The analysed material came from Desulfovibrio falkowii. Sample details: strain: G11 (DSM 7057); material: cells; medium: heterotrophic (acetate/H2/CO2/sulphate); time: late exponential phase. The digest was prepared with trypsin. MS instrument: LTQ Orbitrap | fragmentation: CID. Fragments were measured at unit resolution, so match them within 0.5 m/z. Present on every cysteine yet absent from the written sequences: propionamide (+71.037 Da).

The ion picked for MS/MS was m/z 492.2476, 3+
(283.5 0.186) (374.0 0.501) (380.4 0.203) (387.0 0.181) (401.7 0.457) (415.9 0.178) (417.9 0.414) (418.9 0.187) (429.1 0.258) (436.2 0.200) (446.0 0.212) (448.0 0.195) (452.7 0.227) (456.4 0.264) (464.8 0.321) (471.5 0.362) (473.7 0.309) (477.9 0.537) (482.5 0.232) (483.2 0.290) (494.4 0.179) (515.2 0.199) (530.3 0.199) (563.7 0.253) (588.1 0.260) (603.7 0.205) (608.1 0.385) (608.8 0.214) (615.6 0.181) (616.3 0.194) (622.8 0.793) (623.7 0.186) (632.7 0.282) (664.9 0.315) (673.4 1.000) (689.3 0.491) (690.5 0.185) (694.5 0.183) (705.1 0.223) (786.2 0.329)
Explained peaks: 689.3 y5; 401.7 y6 2+ +L; 387.0 b3 +TRE; 673.4 b6 +GND; 786.2 b7 +L; 608.1 b10 2+ +YHE; 664.9 b11 2+ +L; 690.5 y5 isotope
Match: TREGNDLYHELK
Certainty: 0.60